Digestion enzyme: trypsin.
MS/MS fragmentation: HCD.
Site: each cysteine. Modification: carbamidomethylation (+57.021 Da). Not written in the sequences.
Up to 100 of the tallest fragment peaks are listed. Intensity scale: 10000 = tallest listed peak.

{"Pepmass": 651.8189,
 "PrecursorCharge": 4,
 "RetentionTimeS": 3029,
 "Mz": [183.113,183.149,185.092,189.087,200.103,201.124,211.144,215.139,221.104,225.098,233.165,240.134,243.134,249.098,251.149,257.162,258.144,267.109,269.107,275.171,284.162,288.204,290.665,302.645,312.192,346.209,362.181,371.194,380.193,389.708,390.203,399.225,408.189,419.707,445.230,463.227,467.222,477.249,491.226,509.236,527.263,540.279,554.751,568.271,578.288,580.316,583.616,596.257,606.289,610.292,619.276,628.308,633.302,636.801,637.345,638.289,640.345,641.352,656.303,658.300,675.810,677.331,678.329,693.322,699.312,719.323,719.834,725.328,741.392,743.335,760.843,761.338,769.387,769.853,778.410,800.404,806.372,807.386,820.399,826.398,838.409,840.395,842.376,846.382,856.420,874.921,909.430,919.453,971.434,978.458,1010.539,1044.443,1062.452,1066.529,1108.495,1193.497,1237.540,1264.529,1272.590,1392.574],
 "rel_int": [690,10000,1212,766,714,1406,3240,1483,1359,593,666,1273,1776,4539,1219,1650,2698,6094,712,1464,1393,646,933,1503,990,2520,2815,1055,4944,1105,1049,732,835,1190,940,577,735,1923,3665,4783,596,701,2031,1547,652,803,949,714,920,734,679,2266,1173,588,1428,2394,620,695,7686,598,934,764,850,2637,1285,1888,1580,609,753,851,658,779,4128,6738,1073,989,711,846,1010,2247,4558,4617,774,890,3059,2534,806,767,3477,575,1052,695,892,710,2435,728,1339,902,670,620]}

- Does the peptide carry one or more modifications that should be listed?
  No.

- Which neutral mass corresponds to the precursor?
  Mass (neutral) 2603.246 Da, computed as (m/z − 1.00728) × 4.

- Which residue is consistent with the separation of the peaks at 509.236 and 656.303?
  With a residue mass of 147.068, phenylalanine (F) matches the gap of 147.067.

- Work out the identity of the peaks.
  internal LS-H2O at 183.113 | internal PI-CO at 183.149 | internal SP at 185.092 | internal TS at 189.087 | internal AQ at 200.103 | internal LS at 201.124 | internal PI at 211.144 | internal IT at 215.139 | internal LE at 243.134 | b2-H2O at 249.098 | internal HL at 251.149 | y2-H2O at 257.162 | y2-NH3 at 258.144 | b2 at 267.109 | internal HM at 269.107 | y2 at 275.171 | internal PIT at 312.192 | y3 at 346.209 | b3-H2O at 362.181 | b3 at 380.193 | internal LEF at 390.203 | internal SPIT at 399.225 | b7-H2O(2+) at 419.707 | internal SLEH at 467.222 | y4 at 477.249 | b4-H2O at 491.226 | b4 at 509.236 | internal HLEF at 527.263 | y9(2+) at 554.751 | y15(3+) at 583.616 | y5 at 606.289 | y10(2+) at 619.276 | a5 at 628.308 | b5-H2O at 638.289 | internal PITSLE at 641.352 | b5 at 656.303 | y11(2+) at 675.810 | y6 at 693.322 | y12(2+) at 719.323 | a6 at 741.392 | y13-H2O(2+) at 760.843 | y13-NH3(2+) at 761.338 | b6 at 769.387 | y13(2+) at 769.853 | y14(2+) at 826.398 | b7-H2O at 838.409 | y7 at 840.395 | b7 at 856.420 | y15(2+) at 874.921 | y16-H2O(2+) at 909.430 | y8 at 971.434 | y9 at 1108.495 | y10 at 1237.540

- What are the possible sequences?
  EHLEFLSPITSLEHMFSEMAQK
Confidence: 0.99

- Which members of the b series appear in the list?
  b2, b3, b4, b5, b6 and b7.

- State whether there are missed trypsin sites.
  No.

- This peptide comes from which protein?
  Expressed conserved protein (EmuJ_000573000, A0A068Y567), residues 75 to 96.